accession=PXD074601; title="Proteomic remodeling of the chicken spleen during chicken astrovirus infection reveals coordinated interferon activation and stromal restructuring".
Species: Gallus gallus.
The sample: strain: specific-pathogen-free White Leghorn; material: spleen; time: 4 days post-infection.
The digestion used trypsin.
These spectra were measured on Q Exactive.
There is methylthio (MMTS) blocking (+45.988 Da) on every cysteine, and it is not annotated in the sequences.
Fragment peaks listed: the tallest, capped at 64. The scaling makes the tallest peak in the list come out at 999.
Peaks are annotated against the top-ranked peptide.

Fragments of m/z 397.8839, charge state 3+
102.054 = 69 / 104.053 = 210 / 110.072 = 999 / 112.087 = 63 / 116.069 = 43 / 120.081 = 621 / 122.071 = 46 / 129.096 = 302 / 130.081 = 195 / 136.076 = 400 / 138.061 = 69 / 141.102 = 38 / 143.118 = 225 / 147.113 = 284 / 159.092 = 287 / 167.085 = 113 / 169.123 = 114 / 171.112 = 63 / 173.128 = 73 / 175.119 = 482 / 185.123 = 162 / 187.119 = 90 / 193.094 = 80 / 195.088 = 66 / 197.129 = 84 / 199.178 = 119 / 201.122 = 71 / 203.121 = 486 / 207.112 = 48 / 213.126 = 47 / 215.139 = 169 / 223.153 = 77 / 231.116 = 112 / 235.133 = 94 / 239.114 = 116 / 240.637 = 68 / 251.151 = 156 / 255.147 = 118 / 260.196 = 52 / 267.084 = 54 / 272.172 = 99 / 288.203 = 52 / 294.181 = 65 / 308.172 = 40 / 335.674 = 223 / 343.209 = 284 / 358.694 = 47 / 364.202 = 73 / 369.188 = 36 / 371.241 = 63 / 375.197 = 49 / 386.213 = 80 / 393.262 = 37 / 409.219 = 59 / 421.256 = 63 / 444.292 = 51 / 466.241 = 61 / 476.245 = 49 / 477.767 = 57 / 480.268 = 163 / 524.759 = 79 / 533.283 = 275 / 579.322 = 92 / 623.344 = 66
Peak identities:
m/z 175.12: y1
m/z 272.17: y2
m/z 386.21: y3
m/z 533.28: y4
m/z 335.67: y5++
m/z 364.20: y9+++
m/z 239.11: b2
m/z 409.22: b4
m/z 255.15: y2-NH3
m/z 369.19: y3-NH3
m/z 308.17: int. HLG
m/z 421.26: int. HLGL
m/z 110.07: H immonium
m/z 112.09: R-NH3 immonium
m/z 120.08: F immonium
Possible peptides:
#1 THLGLHFNPR: 99%
PTMs: none
Formula: C54H82N18O13
Calculated mass: 1190.6309 Da
Mass error: -0.8 ppm
Backbone bonds with an ion: 8 of 9
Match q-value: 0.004
Neutral mass: 1190.630 Da